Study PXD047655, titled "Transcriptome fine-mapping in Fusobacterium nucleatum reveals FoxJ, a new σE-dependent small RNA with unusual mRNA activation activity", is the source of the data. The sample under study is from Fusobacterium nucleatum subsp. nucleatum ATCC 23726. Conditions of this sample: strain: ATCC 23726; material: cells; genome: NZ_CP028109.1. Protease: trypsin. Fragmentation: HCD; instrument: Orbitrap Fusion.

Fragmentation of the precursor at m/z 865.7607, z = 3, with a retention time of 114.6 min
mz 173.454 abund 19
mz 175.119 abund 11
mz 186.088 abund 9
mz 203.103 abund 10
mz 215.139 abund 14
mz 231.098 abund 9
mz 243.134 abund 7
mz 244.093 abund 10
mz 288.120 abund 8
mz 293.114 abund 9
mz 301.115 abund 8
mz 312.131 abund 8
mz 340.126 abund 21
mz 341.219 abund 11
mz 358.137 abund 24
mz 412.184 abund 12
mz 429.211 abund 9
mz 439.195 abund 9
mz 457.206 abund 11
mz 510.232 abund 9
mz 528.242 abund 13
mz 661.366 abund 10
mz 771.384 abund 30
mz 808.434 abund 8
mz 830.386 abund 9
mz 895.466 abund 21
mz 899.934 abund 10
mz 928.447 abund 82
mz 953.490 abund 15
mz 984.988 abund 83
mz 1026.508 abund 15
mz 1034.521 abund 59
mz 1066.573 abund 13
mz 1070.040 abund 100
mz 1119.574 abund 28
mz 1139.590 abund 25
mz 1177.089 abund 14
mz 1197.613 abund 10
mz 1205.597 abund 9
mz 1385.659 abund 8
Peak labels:
1070.040: y20(2+)
984.988: y18(2+)
928.447: y17(2+)
1034.521: y19(2+)
771.384: y13(2+)
1119.574: y21(2+)
1139.590: y10
358.137: b5
895.466: y8
340.126: b5-18
1026.508: y9
1177.089: y22(2+)
528.242: b7
175.119: y1
457.206: b6
341.219: internal AVLG
244.093: internal AGD
661.366: y6
899.934: y16(2+)
439.195: b6-18
429.211: a6
1205.597: y23(2+)
510.232: b7-18
186.088: b3
808.434: y7
301.115: internal GAGD
1385.659: y12
Rank 1: GGAGDVAVLGAADRMDLMSFAQISSR
Posterior probability: 0.99
Close rivals: none in contention
Molecular formula: C108H179N33O37S2 | Backbone bonds with an ion: 16 of 25 | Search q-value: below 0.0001 | Source protein: Bacterial sodium:citrate symporter (citS, D5RB20) | Protein positions: 410-435 | Neutral mass: 2594.260 Da